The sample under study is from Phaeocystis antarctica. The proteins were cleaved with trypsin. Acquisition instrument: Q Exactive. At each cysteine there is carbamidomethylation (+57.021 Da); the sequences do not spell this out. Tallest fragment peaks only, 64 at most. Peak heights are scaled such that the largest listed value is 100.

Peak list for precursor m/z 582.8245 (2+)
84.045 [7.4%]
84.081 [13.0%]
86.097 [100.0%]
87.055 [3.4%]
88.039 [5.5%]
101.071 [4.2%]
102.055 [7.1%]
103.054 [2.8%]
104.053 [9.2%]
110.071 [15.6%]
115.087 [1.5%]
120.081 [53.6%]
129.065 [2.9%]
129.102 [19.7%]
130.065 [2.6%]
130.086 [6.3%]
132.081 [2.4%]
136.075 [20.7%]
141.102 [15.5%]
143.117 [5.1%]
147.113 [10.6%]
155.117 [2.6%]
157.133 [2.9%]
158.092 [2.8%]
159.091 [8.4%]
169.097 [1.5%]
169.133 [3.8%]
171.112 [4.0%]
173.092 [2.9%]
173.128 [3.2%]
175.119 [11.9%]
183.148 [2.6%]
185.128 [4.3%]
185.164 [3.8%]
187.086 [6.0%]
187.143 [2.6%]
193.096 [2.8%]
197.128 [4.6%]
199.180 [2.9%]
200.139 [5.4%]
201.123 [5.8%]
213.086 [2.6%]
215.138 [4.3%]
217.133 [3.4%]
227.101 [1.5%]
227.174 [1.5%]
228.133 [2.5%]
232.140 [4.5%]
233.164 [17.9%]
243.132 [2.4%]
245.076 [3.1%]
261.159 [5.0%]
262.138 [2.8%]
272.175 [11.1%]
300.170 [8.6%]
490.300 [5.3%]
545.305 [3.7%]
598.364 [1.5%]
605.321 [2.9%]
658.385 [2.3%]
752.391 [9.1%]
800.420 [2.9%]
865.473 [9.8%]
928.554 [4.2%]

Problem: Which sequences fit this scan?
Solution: {"LWIFDTTLR": "98%"}

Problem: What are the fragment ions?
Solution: immonium L/I (86.097), immonium F (120.081), IF-CO internal (233.164), y1+ (175.119), a2+ (272.175), y7+ (865.473), y6+ (752.391), b2+ (300.170), immonium W (159.091), immonium D (88.039), y4+ (490.300), IF internal (261.159), TL-H2O internal (197.128), TL internal (215.138), y5+ (605.321), y1-NH3+ (158.092), TL-CO internal (187.143)

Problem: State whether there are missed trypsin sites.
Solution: No.

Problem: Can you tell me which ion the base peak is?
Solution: The peak at m/z 86.097 is assigned to immonium L/I, which represents the immonium ion of leucine or isoleucine.

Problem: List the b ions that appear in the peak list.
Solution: b2.

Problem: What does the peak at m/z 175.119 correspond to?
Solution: The peak at m/z 175.119 is assigned to y1+, which represents the last residue (R), charge 1+.